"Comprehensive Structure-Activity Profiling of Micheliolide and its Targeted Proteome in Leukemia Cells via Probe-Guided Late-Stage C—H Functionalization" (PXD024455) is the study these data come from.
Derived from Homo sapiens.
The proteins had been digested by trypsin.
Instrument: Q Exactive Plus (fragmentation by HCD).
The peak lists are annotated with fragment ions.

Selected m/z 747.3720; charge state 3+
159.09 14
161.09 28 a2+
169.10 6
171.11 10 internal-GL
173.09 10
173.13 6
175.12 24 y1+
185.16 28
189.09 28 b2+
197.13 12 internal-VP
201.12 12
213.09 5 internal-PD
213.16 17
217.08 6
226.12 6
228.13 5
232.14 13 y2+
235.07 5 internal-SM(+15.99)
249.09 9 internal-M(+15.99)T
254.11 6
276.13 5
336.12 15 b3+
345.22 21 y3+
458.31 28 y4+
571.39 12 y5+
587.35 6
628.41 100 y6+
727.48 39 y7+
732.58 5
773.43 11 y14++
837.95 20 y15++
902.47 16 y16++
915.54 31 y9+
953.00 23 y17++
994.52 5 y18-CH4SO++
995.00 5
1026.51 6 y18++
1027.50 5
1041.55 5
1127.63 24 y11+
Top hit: TSM(+15.99)TEEYRVPDGMVGLIIGR, 0.99
PTMs: oxidation on M3; Chemical formula: C95H158N26O32S2; Precursor mass error: -1.6 ppm; Explained intensity: 77%; Residues whose order the peaks leave open: T1-S2, Y7-V9, P10-D11, G12-M13